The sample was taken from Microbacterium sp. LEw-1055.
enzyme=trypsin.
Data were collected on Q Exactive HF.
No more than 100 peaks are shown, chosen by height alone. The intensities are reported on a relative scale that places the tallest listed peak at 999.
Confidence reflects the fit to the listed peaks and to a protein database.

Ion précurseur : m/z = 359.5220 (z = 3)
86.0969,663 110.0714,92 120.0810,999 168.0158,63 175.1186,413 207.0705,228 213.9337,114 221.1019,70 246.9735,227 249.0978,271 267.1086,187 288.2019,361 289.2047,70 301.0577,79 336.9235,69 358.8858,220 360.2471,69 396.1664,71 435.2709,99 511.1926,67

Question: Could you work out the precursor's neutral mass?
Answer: By the relation M = (m/z − 1.00728) × 3, M is 1075.544 Da.

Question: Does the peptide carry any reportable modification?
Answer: No, there is none to report.

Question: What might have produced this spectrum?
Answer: EHFDLFLR (confidence 0.99)

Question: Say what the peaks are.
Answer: y1 175.1186 | y2 288.2019 | y3 435.2709 | b2 267.1086 | b2-H2O 249.0978 | b3-H2O 396.1664 | b4-H2O 511.1926 | Imm-L/I 86.0969 | Imm-H 110.0714 | Imm-F 120.0810 | y2 13C 289.2047